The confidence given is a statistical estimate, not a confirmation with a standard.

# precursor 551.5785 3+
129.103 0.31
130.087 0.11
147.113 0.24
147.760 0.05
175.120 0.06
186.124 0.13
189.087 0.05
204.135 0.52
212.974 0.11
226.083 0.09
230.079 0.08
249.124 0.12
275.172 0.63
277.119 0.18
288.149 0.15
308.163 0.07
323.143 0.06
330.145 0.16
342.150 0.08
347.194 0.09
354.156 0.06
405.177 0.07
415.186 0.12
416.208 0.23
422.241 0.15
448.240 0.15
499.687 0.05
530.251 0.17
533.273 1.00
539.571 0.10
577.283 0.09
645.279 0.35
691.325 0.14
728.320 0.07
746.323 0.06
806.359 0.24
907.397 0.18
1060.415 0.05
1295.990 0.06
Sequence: RMQNDTTDNETAEK (0.99)
Elemental formula: C63H105N21O29S
Marked peaks:
129.10  y1-H2O
130.09  y1-NH3
147.11  y1
288.15  b2
323.14  b5++
347.19  y3
415.19  b7-H2O++
416.21  b3
448.24  y4
530.25  b4
577.28  y5
645.28  b5
691.33  y6
728.32  b6-H2O
746.32  b6
806.36  y7
907.40  y8

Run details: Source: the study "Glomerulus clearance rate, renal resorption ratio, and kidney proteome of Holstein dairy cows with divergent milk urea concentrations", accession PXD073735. The sample is from Bos taurus. Conditions of this sample: strain: German Holstein; material: kidney cortex and medulla; medium: total mixed ration, 15% crude protein. Protein digestion was performed with trypsin. Which instrument? Q Exactive HF.